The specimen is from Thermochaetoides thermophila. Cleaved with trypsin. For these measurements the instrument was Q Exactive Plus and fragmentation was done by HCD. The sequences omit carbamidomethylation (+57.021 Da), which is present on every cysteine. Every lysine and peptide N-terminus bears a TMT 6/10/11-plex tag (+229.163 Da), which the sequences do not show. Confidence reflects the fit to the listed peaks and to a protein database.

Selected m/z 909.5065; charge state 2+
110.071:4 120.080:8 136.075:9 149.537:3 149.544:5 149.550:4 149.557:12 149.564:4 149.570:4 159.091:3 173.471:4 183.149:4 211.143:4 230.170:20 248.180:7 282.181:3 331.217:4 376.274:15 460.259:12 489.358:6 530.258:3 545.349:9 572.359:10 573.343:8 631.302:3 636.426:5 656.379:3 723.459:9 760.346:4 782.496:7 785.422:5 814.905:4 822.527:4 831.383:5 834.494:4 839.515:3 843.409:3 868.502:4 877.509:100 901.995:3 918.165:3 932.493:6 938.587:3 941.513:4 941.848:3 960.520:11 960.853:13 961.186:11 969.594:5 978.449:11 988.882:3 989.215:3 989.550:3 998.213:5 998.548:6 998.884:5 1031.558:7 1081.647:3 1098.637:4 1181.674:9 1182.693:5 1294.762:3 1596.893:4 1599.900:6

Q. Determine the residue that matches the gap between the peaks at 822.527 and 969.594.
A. The gap amounts to 147.067; the matching residue is phenylalanine (F) at residue mass 147.068.

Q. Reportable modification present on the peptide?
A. Yes: oxidation on M4.

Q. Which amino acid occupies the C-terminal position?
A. Lysine, written K.

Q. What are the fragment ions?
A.
mz,ion
376.274,y1 +K
489.358,y2 +L
636.426,y3 +F
723.459,y4 +S
822.527,y5 +V
969.594,y6 +F
1098.637,y7 +E
331.217,b1 +T
460.259,b2 +E
573.343,b3 +I
1181.674,y8-CH4SO
1294.762,y9-CH4SO
656.379,b4-CH4SO
785.422,b5-CH4SO
932.493,b6-CH4SO
1031.558,b7-CH4SO
545.349,a3
877.509,prec-CH4SO++
120.080,Imm-F
230.170,tag ion

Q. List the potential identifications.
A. TEIM[+15.9949]EFVSFLK
Confidence in the match: 99%

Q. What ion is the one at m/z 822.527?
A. m/z 822.527 represents y5, namely the last 5 residues (VSFLK), charge 1+.

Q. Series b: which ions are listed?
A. b1, b2 and b3.

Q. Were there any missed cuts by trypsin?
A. The peptide contains none.

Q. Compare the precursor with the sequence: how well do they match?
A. The calculated m/z equals 909.5098; accordingly, the error equals -3.6 ppm.